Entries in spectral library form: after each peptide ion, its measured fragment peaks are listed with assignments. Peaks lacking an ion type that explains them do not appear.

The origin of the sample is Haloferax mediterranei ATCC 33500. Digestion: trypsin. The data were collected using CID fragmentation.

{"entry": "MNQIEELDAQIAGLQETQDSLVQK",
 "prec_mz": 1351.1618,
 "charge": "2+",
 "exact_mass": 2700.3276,
 "mz": [257.159, 275.171, 374.150, 374.237, 574.348, 689.374, 858.386, 973.427, 1044.456, 1172.523, 1175.586, 1285.617, 1342.634, 1345.701, 1416.728],
 "I": [37, 97, 86, 71, 60, 51, 78, 38, 93, 95, 69, 74, 45, 88, 100],
 "annotation": ["y2-H2O", "y2", "b3", "y3", "y5", "y6", "b7", "b8", "b9", "b10", "y10", "b11", "precursor-NH3^2", "y12", "y13"]}
Confidence: high

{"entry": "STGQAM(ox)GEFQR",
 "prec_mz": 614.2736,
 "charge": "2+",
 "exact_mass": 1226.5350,
 "mz": [101.070, 171.079, 228.102, 374.169, 520.238, 592.240, 605.279, 636.299, 778.301, 783.348, 854.383],
 "I": [27, 29, 43, 35, 100, 24, 54, 50, 30, 61, 74],
 "annotation": ["Q immonium", "b2-H2O", "b3-H2O", "b4", "y9^2", "b6", "precursor-H2O^2", "y5", "b8", "y6", "y7"]}
Confidence: high

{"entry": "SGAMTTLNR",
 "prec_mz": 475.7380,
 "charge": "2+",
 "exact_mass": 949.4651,
 "mz": [145.060, 216.097, 347.133, 368.189, 402.240, 403.708, 430.169, 432.226, 448.187, 503.293, 604.338, 735.379, 758.347],
 "I": [86, 85, 27, 31, 12, 34, 16, 20, 44, 71, 100, 35, 32],
 "annotation": ["b2", "b3", "b4", "y6^2", "y3", "y7^2", "b5-H2O", "y8^2", "b5", "y4", "y5", "y6", "b8-H2O"]}
Confidence: high

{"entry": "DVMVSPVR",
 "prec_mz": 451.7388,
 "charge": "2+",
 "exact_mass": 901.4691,
 "mz": [72.080, 104.051, 187.106, 203.120, 215.101, 231.115, 335.689, 346.145, 371.243, 442.732, 445.210, 458.274, 532.246, 557.341, 688.381],
 "I": [35, 34, 100, 16, 44, 14, 12, 22, 8, 9, 9, 42, 10, 69, 39],
 "annotation": ["V immonium", "M immonium", "a2", "int VM-CO", "b2", "int VM", "y6-H2O^2", "b3", "y3", "precursor-H2O^2", "b4", "y4", "b5", "y5", "y6"]}
Confidence: fairly high